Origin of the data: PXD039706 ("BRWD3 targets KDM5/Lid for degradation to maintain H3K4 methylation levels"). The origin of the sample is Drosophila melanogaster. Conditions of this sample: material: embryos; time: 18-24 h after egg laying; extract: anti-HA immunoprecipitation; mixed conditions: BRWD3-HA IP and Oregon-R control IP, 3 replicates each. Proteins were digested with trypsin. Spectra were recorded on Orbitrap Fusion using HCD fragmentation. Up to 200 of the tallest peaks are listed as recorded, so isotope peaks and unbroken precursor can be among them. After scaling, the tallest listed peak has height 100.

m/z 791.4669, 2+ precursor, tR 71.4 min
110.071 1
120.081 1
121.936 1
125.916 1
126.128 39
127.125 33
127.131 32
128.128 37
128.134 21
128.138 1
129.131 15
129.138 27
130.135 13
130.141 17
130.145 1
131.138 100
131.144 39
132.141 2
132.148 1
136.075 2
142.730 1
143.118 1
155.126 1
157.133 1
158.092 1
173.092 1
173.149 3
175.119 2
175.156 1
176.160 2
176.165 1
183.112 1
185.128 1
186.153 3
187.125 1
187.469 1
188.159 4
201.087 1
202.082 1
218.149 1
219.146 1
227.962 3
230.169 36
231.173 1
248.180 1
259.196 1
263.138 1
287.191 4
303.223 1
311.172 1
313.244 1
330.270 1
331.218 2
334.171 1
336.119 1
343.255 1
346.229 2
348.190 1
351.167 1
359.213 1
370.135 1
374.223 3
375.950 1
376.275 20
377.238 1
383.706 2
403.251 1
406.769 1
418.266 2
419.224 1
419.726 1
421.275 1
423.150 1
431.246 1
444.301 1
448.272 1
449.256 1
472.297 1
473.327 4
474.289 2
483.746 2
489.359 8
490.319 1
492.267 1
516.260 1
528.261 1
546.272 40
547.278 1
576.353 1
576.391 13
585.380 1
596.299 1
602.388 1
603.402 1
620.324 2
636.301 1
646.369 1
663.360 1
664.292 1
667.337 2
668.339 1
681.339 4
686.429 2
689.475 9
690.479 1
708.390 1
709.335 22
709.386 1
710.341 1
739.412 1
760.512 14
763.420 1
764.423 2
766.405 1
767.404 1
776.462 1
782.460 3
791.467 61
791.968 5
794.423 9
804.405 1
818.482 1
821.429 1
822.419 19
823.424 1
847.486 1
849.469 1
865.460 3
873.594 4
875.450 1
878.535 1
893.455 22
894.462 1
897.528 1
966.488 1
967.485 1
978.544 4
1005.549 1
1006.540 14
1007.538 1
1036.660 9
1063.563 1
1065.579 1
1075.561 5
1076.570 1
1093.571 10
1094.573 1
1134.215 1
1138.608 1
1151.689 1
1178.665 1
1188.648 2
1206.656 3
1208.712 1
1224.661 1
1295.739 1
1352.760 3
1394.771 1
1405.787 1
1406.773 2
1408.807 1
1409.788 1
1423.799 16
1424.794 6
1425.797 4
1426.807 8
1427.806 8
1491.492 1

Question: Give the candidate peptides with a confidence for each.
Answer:
  [+229.1629]-GSGDYIALSLK[+229.1629] [0.99]

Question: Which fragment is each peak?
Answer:
reporter ion	126.128
reporter ion	127.125
reporter ion	127.131
reporter ion	128.128
reporter ion	128.134
reporter ion	128.138
reporter ion	129.131
reporter ion	129.138
reporter ion	130.135
reporter ion	130.141
reporter ion	130.145
reporter ion	131.138
reporter ion	131.144
reporter ion+i	132.141
reporter ion+i	132.148
imm(Y)	136.075
int(IA-28)	157.133
int(IA)	185.128
intact tag	230.169
intact tag+i	231.173
a1	259.196
b1	287.191
int(GDY)	336.119
a2	346.229
int(YIA)	348.190
b2	374.223
y1	376.275
a3	403.251
int(SGDY)	423.150
b3	431.246
y2	489.359
b4-18	528.261
b4	546.272
b4+i	547.278
y3	576.391
a5	681.339
y4	689.475
y4+i	690.479
b5	709.335
b5+i	710.341
y5	760.512
precursor-18^2	782.460
precursor^2	791.467
precursor^2+i	791.968
a6	794.423
b6-18	804.405
b6	822.419
b6+i	823.424
a7	865.460
y6	873.594
b7-18	875.450
b7	893.455
b7+i	894.462
a8	978.544
b8	1006.540
b8+i	1007.538
y7	1036.660
a9	1065.579
b9-18	1075.561
b9-18+i	1076.570
b9	1093.571
b9+i	1094.573
y8	1151.689
a10	1178.665
b10-18	1188.648
b10	1206.656
y9	1208.712
y10	1295.739